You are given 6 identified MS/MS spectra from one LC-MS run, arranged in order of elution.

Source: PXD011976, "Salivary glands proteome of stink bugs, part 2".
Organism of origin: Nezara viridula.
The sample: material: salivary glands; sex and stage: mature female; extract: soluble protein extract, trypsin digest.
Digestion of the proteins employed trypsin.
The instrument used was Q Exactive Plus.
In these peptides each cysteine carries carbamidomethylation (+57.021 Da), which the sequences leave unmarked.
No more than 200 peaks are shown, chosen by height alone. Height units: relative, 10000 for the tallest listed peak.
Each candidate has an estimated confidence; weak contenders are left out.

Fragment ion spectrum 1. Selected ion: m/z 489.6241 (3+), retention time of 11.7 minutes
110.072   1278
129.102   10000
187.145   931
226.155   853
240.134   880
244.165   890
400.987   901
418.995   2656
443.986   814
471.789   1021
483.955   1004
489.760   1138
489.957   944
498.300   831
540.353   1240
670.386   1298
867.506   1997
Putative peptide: KTIEKPTEPAKPK
Confidence in the match: 90%
Order taken from the database: K1-E4, P6-E8, P9-K11, P12-K13
Peak annotations:
  129.102 y1-H2O
  226.155 y2-H2O
  244.165 y2
  483.955 precursor-NH3^3
  498.300 y9^2
  540.353 y5
  867.506 y8

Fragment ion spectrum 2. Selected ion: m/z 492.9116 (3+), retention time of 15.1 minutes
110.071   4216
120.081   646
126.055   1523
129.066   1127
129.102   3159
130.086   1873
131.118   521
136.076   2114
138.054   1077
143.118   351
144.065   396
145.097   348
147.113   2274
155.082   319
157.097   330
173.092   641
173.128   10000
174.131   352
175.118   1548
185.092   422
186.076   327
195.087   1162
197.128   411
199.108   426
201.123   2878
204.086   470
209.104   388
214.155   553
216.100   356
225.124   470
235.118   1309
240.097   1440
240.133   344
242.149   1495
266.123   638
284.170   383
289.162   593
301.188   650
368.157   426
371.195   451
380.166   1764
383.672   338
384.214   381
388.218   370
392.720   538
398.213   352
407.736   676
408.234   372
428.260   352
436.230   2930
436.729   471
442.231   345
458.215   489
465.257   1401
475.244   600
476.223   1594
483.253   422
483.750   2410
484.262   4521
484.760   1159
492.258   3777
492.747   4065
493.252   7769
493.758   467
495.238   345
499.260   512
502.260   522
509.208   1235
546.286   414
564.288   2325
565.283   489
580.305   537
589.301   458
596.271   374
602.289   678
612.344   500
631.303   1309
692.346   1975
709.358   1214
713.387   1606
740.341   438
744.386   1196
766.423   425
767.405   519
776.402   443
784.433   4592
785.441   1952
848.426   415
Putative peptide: LQEASQQQQFNR
Confidence in the match: 90%
Order taken from the database: L1-Q2, S5-Q7
Peak annotations:
  120.081 Imm-F
  175.118 y1
  214.155 a2
  225.124 b2-NH3
  242.149 b2
  289.162 y2
  371.195 b3
  436.230 y3
  442.231 b4
  564.288 y4
  692.346 y5

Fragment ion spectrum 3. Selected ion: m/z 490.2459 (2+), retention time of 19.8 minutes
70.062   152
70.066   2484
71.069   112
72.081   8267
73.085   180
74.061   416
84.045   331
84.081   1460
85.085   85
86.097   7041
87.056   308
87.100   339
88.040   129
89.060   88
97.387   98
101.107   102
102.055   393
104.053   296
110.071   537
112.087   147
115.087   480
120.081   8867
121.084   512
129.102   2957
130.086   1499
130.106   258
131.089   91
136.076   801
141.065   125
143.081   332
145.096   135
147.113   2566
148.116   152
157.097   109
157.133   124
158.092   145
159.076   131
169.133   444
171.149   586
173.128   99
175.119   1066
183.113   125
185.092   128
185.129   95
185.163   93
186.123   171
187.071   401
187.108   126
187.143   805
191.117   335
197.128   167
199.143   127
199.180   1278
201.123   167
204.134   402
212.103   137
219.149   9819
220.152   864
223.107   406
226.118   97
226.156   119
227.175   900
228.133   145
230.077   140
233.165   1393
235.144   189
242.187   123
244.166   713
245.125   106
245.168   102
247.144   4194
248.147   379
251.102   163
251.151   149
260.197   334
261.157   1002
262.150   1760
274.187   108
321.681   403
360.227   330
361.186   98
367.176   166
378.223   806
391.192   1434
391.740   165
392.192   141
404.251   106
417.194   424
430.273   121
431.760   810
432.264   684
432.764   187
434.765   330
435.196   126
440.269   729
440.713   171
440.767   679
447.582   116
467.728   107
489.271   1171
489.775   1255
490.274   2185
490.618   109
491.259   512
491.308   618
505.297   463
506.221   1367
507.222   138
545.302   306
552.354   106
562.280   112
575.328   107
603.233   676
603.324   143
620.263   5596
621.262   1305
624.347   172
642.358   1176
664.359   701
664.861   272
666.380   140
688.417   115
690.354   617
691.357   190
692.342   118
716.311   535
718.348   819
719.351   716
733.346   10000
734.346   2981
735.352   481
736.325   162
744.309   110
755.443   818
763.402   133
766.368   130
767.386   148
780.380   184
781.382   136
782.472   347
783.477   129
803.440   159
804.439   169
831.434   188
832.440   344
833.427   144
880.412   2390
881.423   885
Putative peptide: VFLNDESR
Confidence in the match: 99%
Order taken from the database: none
Peak annotations:
  72.081 Imm-V
  73.085 Imm-V iso1
  84.045 Imm-E-H2O
  86.097 Imm-L/I
  87.056 Imm-N
  87.100 Imm-L/I iso1
  88.040 Imm-D
  102.055 Imm-E
  112.087 Imm-R-NH3
  120.081 Imm-F
  121.084 Imm-F iso1
  158.092 y1-NH3
  175.119 y1
  219.149 a2
  220.152 a2 iso1
  228.133 int. LN
  230.077 int. ND
  233.165 int. FL-CO
  245.125 y2-NH3
  247.144 b2
  248.147 b2 iso1
  261.157 int. FL
  262.150 y2
  360.227 b3
  367.176 y6^2
  391.192 y3
  392.192 y3 iso1
  440.713 y7^2
  506.221 y4
  507.222 y4 iso1
  603.233 y5-NH3
  620.263 y5
  621.262 y5 iso1
  718.348 b6
  719.351 b6 iso1
  733.346 y6
  734.346 y6 iso1
  735.352 y6 iso2
  880.412 y7
  881.423 y7 iso1

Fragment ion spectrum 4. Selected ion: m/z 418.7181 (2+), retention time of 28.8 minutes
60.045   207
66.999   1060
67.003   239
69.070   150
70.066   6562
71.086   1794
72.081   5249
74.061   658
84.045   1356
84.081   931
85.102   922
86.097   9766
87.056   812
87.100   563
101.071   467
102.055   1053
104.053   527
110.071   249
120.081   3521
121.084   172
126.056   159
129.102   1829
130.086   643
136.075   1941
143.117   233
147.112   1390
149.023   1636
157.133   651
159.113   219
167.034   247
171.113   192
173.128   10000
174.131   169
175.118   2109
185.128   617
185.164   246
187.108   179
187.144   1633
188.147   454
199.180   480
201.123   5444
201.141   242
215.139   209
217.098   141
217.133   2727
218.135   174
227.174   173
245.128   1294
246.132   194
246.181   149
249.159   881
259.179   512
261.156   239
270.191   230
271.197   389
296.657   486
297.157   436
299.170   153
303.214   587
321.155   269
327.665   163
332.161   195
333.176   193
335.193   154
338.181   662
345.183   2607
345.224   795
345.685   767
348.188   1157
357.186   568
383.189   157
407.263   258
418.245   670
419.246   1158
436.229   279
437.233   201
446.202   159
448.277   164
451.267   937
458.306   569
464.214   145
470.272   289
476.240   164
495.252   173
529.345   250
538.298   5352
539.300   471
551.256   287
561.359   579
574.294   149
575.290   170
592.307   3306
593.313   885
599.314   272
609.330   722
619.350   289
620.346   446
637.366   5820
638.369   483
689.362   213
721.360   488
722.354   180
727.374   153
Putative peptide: FPPFSNK
Confidence in the match: 99%
Order taken from the database: none
Peak annotations:
  60.045 Imm-S
  70.066 Imm-P
  84.081 Imm-K-NH3
  87.056 Imm-N
  120.081 Imm-F
  121.084 Imm-F iso1
  129.102 y1-H2O
  130.086 y1-NH3
  147.112 y1
  217.133 a2
  218.135 a2 iso1
  245.128 b2
  246.132 b2 iso1
  261.156 y2
  296.657 y5^2
  332.161 int. PFS
  345.183 y6^2
  345.685 y6^2 iso1
  348.188 y3
  446.202 int. PFSN
  495.252 y4
  574.294 y5-H2O
  592.307 y5
  593.313 y5 iso1
  689.362 y6

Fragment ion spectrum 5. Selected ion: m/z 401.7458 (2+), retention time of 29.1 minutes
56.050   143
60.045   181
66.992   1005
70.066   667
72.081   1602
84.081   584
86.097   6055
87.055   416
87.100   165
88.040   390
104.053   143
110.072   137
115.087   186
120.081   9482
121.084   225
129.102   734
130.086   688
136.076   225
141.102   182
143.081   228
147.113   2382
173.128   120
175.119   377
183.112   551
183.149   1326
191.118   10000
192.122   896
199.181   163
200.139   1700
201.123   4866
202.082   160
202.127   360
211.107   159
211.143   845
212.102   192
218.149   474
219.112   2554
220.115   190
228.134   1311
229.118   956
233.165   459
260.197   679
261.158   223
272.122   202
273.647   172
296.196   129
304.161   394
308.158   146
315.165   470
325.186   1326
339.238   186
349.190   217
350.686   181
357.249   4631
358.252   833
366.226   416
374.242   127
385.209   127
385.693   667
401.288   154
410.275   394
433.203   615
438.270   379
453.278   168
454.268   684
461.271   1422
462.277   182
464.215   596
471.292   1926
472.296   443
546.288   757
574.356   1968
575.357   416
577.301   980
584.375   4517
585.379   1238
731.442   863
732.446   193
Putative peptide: AFLNPIK
Confidence in the match: 98%
Order taken from the database: none
Peak annotations:
  70.066 Imm-P
  84.081 Imm-K-NH3
  86.097 Imm-L/I
  87.055 Imm-N
  87.100 Imm-L/I iso1
  120.081 Imm-F
  121.084 Imm-F iso1
  129.102 y1-H2O
  130.086 y1-NH3
  147.113 y1
  183.149 int. PI-CO
  191.118 a2
  192.122 a2 iso1
  200.139 int. LN-CO
  211.143 int. PI
  212.102 int. NP
  219.112 b2
  220.115 b2 iso1
  228.134 int. LN
  233.165 int. FL-CO
  260.197 y2
  261.158 int. FL
  325.186 int. LNP
  339.238 y3-H2O
  357.249 y3
  358.252 y3 iso1
  366.226 y6^2
  438.270 int. LNPI
  453.278 y4-H2O
  454.268 y4-NH3
  471.292 y4
  472.296 y4 iso1
  584.375 y5
  585.379 y5 iso1
  731.442 y6
  732.446 y6 iso1

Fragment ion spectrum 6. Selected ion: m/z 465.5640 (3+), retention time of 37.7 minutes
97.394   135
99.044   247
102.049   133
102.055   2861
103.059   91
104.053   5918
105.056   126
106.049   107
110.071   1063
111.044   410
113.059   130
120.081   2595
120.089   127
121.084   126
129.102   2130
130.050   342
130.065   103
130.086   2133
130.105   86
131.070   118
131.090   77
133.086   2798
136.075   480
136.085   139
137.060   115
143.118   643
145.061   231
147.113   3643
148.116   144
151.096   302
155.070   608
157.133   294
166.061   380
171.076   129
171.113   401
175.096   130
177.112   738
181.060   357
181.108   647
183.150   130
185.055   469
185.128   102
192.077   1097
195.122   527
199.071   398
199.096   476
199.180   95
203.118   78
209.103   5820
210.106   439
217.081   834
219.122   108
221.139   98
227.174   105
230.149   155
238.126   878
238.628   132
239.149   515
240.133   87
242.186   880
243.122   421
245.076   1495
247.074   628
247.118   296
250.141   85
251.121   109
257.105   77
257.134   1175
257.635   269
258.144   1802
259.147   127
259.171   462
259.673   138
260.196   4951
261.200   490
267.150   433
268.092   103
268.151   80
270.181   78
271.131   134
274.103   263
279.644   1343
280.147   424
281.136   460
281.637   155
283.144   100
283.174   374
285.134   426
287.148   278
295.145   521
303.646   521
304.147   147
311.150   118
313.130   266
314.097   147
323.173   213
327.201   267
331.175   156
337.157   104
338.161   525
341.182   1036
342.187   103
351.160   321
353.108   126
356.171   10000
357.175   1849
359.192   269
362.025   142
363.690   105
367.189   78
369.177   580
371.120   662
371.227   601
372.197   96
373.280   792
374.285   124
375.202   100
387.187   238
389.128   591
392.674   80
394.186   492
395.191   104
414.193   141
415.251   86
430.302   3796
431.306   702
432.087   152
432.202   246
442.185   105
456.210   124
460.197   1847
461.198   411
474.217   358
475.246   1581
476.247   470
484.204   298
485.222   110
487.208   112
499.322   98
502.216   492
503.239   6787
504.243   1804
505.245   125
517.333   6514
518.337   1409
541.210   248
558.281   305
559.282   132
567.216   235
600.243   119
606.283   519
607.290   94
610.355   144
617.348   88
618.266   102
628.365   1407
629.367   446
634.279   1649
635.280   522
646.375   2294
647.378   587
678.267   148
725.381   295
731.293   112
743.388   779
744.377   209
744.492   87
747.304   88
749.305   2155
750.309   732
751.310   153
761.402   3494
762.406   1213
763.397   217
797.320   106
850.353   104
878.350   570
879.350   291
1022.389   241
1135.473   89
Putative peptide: AHFFMDESGILK
Confidence in the match: 99%
Order taken from the database: A1-H2
Peak annotations:
  102.055 Imm-E
  103.059 Imm-E iso1
  104.053 Imm-M
  105.056 Imm-M iso1
  110.071 Imm-H
  120.081 Imm-F
  121.084 Imm-F iso1
  129.102 y1-H2O
  130.086 y1-NH3
  131.090 y1-NH3 iso1
  143.118 int. GI-CO
  145.061 int. SG
  147.113 y1
  148.116 y1 iso1
  171.113 int. GI
  181.108 a2
  199.071 int. ES-H2O
  199.180 int. IL-CO
  209.103 b2
  210.106 b2 iso1
  217.081 int. ES
  227.174 int. IL
  240.133 int. SGI-H2O
  242.186 y2-H2O
  245.076 int. DE
  247.074 int. MD
  258.144 int. SGI
  259.147 int. SGI iso1
  259.171 y5^2
  259.673 y5^2 iso1
  260.196 y2
  261.200 y2 iso1
  267.150 int. FF-CO
  268.151 int. FF-CO iso1
  274.103 int. ESG
  285.134 int. HF
  295.145 int. FF
  338.161 b3-H2O
  356.171 b3
  357.175 b3 iso1
  371.227 int. SGIL
  372.197 y7-H2O^2
  373.280 y3
  374.285 y3 iso1
  387.187 int. ESGI
  389.128 int. DESG
  430.302 y4
  431.306 y4 iso1
  432.202 int. HFF
  475.246 a4
  476.247 a4 iso1
  499.322 y5-H2O
  503.239 b4
  504.243 b4 iso1
  505.245 b4 iso2
  517.333 y5
  518.337 y5 iso1
  541.210 int. FFMD
  606.283 a5
  607.290 a5 iso1
  628.365 y6-H2O
  629.367 y6-H2O iso1
  634.279 b5
  635.280 b5 iso1
  646.375 y6
  647.378 y6 iso1
  731.293 b6-H2O
  743.388 y7-H2O
  744.377 y7-NH3
  749.305 b6
  750.309 b6 iso1
  751.310 b6 iso2
  761.402 y7
  762.406 y7 iso1
  850.353 a7
  878.350 b7
  879.350 b7 iso1